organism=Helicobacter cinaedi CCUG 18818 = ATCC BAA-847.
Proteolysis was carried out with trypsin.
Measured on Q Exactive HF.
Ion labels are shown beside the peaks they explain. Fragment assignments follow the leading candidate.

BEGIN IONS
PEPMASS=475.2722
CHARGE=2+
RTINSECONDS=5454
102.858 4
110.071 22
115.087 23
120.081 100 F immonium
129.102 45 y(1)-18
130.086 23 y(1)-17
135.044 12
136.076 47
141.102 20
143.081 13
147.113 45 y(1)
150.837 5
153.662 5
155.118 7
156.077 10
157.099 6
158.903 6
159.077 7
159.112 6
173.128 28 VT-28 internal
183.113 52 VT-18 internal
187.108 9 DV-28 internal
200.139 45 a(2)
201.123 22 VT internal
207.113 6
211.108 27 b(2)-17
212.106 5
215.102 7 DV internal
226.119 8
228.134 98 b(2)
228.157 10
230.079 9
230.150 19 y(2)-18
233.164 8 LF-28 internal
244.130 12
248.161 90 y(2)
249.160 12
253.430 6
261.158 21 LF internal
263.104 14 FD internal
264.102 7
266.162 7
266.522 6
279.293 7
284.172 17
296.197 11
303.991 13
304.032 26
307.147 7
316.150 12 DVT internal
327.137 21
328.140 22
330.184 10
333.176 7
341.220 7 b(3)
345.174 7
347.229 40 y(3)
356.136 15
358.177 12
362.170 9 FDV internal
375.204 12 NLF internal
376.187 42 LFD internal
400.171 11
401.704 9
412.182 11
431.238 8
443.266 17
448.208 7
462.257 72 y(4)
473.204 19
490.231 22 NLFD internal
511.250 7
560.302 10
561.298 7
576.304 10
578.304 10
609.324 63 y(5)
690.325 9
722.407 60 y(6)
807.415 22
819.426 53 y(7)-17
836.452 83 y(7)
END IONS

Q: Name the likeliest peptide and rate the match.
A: INLFDVTK, near certain